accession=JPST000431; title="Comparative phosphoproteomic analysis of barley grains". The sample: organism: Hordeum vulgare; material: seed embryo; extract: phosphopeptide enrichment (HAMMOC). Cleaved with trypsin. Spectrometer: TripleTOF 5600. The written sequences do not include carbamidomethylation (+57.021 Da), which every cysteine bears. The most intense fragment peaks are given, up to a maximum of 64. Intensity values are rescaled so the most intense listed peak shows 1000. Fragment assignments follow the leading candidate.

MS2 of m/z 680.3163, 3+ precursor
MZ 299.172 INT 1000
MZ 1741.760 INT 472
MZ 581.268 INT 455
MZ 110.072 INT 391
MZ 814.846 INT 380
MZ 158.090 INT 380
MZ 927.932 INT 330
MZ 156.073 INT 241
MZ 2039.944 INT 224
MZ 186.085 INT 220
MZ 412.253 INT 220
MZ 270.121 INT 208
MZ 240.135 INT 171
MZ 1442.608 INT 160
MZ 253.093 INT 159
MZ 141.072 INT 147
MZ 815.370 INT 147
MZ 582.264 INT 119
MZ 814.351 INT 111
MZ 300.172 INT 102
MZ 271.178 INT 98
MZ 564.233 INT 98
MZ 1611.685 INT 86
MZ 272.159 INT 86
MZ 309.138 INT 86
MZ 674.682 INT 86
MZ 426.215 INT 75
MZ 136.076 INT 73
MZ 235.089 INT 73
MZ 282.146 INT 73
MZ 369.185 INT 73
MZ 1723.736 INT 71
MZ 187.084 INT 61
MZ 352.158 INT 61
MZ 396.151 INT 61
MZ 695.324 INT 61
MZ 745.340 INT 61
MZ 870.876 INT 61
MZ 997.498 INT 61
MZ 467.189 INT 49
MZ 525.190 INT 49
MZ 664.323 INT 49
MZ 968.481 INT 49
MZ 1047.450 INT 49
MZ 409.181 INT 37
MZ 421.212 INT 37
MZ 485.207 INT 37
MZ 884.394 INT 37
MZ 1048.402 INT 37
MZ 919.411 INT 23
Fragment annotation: 270.121: y2+, 369.185: y3+, 581.268: y5+, 814.351: y14++, 870.876: y15++, 186.085: b2+, 299.172: b3+, 412.253: b4+, 253.093: y2-NH3+, 352.158: y3-NH3+, 467.189: y4-NH3+, 564.233: y5-NH3+, 1723.736: y15-NH3+, 282.146: b3-NH3+, 158.090: a2+, 271.178: a3+, 300.172: internal IW, 110.072: imm H, 136.076: imm Y
Rank 1: NAIIWGNHSSSQYPDVNH
P(correct): 0.90
Modified residues: none | Formula: C89H127N27O29 | Precursor mass error: -1.1 ppm | Peptide ends: one end was not made by the enzyme | Stretches of unproven order: N1-A2, W5-Y13, P14-D15, N17-H18